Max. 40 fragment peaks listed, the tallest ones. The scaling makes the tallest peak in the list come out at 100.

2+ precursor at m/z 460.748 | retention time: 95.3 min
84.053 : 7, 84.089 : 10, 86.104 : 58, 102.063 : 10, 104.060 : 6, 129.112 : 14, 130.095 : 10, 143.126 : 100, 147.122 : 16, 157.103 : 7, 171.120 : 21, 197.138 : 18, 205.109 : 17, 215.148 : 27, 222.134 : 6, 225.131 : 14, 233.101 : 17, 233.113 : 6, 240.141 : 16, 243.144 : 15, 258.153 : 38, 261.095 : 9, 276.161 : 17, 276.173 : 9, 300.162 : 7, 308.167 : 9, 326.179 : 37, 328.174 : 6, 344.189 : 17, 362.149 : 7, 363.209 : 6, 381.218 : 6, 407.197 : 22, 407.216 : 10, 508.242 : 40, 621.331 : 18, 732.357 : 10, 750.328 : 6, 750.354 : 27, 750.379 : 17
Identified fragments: y3 +MEK at 407.197 | y4 +T at 508.242 | y5 +L at 621.331 | y6 +E at 750.379 | y6-H2O at 732.357
Best candidate: GLELTMEK (fairly high, 90%)
Chemical formula: C39H69N9O14S | Calculated mass: 919.4685 Da | Protein: Protein GrpE (grpE, P55970) | Residues whose order the peaks leave open: G1-L2, M6-K8

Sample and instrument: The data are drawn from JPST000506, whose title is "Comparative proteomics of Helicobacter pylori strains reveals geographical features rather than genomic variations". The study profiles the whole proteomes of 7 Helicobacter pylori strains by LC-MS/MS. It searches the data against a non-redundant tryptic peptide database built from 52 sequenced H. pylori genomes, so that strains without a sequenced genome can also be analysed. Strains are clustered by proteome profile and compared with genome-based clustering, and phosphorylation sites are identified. Conditions of this sample: organism: Helicobacter pylori. Protease: trypsin.